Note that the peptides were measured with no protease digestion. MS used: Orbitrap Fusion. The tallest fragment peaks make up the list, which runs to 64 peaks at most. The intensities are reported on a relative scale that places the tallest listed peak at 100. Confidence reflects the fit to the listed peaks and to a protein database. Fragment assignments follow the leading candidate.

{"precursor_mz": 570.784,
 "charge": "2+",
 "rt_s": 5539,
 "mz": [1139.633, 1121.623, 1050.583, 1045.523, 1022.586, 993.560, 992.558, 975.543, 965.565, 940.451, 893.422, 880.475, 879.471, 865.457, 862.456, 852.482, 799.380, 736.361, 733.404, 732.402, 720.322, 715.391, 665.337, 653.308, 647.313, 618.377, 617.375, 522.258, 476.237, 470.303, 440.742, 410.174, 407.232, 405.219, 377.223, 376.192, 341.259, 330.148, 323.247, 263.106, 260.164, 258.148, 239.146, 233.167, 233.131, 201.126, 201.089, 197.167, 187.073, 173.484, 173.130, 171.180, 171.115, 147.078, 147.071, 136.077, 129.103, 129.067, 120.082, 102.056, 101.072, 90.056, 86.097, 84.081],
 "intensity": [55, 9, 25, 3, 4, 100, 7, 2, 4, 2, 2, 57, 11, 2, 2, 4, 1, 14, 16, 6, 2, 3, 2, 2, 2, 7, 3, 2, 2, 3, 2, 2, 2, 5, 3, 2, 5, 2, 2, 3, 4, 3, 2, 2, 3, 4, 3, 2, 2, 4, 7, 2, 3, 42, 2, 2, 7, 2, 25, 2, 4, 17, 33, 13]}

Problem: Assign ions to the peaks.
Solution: 90.056: y_1 | 476.237: y_5 | 736.361: y_7 | 940.451: y_9 | 201.126: b_2 | 258.148: b_3 | 405.219: b_4 | 665.337: b_6 | 865.457: b_8 | 201.089: y_2-H2O | 173.130: a_2 | 377.223: a_4 | 647.313: PYSLGE internal | 86.097: immonium L/I | 102.056: immonium E | 120.082: immonium F | 136.077: immonium Y

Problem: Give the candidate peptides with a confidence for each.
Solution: SIGFPYSLGEA, 99%
Probable co-eluting peptide: KLVEFDFLGA [z=2] - 147.078: y_2 | 260.164: y_3 | 341.259: b_3 | 407.232: y_4 | 470.303: b_4 | 522.258: y_5 | 617.375: b_5 | 732.402: b_6 | 879.471: b_7 | 992.558: b_8